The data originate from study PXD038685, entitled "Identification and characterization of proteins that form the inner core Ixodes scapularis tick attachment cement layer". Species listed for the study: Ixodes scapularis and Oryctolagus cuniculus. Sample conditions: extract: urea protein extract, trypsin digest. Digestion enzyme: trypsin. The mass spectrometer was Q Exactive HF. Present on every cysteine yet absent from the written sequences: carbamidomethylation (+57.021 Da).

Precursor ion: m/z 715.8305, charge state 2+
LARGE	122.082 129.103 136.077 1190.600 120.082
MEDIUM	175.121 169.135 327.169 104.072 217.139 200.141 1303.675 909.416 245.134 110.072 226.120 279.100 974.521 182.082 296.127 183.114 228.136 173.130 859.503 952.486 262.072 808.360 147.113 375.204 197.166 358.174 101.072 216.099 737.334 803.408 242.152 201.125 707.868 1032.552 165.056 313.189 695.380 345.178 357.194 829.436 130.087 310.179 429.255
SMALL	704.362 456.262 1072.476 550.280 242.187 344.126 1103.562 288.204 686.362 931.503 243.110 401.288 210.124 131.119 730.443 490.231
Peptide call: QVFVTEESSQNY, 0.90
PTMs: none; Elemental formula: C62H91N15O24; Calculated monoisotopic mass: 1429.6361 Da; Matched intensity: 23%; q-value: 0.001; Measured neutral mass: 1429.646 Da
Peaks accounted for:
182.082 → y1
296.127 → y2
228.136 → b2
375.204 → b3
704.362 → b6
279.100 → y2-NH3
210.124 → b2-H2O
357.194 → b3-H2O
358.174 → b3-NH3
456.262 → b4-H2O
686.362 → b6-H2O
101.072 → a1
200.141 → a2
120.082 → imm(F)
136.077 → imm(Y)
Likely co-fragmented peptide: KISEDESIEILR, 2+, precursor 716.39. Ions: y1 175.121, b2 242.187, y2 288.204, y3 401.288, y8 974.521, y9 1103.562, y10 1190.600, y11 1303.675